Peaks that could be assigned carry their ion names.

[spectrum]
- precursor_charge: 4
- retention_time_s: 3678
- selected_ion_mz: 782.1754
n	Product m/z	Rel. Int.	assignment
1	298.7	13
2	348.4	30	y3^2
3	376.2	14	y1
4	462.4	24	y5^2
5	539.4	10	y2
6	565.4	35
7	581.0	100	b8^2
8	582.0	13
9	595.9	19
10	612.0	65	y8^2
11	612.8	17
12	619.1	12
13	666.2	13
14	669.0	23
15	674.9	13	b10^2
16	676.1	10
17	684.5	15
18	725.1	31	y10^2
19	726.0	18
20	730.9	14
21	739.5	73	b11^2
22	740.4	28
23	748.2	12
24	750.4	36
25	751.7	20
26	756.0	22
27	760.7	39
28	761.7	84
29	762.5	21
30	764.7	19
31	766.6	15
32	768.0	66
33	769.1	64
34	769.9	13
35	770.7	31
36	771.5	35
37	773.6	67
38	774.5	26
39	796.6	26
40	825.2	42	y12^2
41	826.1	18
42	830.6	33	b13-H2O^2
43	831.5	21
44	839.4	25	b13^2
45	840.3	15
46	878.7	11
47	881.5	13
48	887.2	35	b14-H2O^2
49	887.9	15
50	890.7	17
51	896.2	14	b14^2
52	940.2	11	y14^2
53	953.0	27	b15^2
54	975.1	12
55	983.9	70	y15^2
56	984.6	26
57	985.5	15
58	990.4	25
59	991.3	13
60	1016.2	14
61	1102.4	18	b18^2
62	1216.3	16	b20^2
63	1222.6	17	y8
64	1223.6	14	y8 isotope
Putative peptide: [TMT6plex]-SRTEQLTDSTEISLLPSDIDRYK[TMT6plex] (prob. 0.99)
Chemical formula: C129[13C]8H227N33[15N]2O47
Calculated monoisotopic mass: 3124.6658 Da
Precursor mass error: +2.1 ppm
Cleavages seen: 11 of 22
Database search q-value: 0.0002
Measured neutral mass: 3124.672 Da

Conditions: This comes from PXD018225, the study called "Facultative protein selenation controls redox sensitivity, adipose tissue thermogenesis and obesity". Species of origin: Mus musculus. Proteolysis was carried out with trypsin. Spectra were recorded on LTQ Orbitrap Velos using CID fragmentation. Fragment masses are of low resolution, good to about 0.5 m/z.